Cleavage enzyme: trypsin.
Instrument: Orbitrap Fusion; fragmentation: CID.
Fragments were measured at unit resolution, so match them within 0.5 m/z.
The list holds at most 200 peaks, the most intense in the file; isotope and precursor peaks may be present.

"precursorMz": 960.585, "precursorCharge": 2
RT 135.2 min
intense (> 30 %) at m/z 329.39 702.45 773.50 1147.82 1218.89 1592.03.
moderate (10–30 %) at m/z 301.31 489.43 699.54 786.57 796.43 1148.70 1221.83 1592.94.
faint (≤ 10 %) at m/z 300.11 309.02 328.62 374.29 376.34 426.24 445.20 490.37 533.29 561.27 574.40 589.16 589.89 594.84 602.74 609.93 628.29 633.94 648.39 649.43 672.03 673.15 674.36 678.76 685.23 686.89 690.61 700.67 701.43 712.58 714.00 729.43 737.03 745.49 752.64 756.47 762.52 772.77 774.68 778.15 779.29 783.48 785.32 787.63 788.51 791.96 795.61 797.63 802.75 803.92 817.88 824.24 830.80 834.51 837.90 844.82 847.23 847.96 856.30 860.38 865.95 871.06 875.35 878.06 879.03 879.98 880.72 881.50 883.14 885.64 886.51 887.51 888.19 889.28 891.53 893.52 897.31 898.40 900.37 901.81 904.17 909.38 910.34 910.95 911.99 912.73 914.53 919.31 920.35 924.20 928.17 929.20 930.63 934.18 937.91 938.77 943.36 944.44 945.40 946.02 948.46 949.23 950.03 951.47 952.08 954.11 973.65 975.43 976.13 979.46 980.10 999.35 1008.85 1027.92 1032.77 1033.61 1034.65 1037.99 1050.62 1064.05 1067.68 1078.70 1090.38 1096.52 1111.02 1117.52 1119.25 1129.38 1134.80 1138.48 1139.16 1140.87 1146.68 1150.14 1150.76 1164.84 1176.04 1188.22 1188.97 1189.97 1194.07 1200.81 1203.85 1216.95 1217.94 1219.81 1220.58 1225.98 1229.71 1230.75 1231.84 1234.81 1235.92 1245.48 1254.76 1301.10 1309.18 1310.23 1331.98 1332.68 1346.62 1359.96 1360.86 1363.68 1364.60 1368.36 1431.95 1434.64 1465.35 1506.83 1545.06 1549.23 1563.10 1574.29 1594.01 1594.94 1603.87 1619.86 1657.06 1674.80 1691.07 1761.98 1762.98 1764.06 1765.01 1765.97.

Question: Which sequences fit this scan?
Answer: (+229.16)-VPYIAPYTSPLLK(+229.16)
Estimated confidence: 99%
Not ruled out: none close

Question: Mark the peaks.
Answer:
  301.31 a1
  329.39 b1
  376.34 y1
  489.43 y2
  490.37 y2+i
  699.54 y4
  700.67 y4+i
  702.45 b4
  745.49 a5
  773.50 b5
  774.68 b5+i
  786.57 y5
  787.63 y5+i
  796.43 y12²⁺
  887.51 y6
  1050.62 y7
  1134.80 b8
  1147.82 y8
  1148.70 y8+i
  1218.89 y9
  1219.81 y9+i
  1221.83 b9
  1331.98 y10
  1431.95 b11
  1545.06 b12
  1592.03 y12
  1592.94 y12+i

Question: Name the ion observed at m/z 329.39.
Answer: That peak, m/z 329.39, is b1: the first residue (V), charge 1+.

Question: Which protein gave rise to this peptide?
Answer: glutamine--fructose-6-phosphate transaminase (isomerizing) (PAPYR_7216, A0ABQ8UDD4), residues 581 to 593.